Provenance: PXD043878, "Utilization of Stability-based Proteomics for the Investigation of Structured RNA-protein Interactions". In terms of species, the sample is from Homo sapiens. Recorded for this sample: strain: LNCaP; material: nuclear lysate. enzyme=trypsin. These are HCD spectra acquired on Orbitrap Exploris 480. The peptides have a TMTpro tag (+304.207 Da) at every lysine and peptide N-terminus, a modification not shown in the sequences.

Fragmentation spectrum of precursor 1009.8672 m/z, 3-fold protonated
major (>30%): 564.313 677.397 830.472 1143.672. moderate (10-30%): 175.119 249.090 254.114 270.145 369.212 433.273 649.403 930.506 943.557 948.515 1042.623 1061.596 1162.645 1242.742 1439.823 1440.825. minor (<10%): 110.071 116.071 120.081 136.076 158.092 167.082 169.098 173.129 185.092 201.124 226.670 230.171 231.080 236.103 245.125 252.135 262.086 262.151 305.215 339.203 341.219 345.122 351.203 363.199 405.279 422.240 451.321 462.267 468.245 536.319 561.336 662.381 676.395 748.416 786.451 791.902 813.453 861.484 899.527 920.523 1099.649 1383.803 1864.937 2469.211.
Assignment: QMLPSSITM[+15.9949]SQGGM[+15.9949]VTVIPATVVTSR
Confidence in the match: confident
Modifications: oxidation on M9 and oxidation on M14
Calculated mass: 3026.5775 Da
Mass error: +0.7 ppm
Bond coverage: 18 of 25
From protein: TOX high mobility group box family member 4 (TOX4, O94842)
Residues: 373-398
Species: Homo sapiens
Observed mass: 3026.580 Da
Stretches of unproven order: P4-S5, M9-M14, P19-A20
Fragment assignments:
y1	175.119
y2	262.151
y3	363.199
y4	462.267
y5	561.336
y6	662.381
y8	830.472
y9	943.557
y10	1042.623
y11	1143.672
y12	1242.742
b1	433.273
b2	564.313
b3	677.397
b5	861.484
b6	948.515
b7	1061.596
b8	1162.645
y1-NH3	158.092
y2-NH3	245.125
y8-NH3	813.453
y15-CH4SO	1439.823
b6-H2O	930.506
a1	405.279
a2	536.319
a3	649.403
a6	920.523
int PS-H2O	167.082
int PA	169.098
int SI-CO	173.129
int PS	185.092
int SI	201.124
int TM[+15.9949]-H2O	231.080
int TM[+15.9949]	249.090
int PAT-H2O	252.135
int GGM[+15.9949]	262.086
int PAT	270.145
int PATV	369.212
intact tag	305.215
y15-CH4SO isotope	1440.825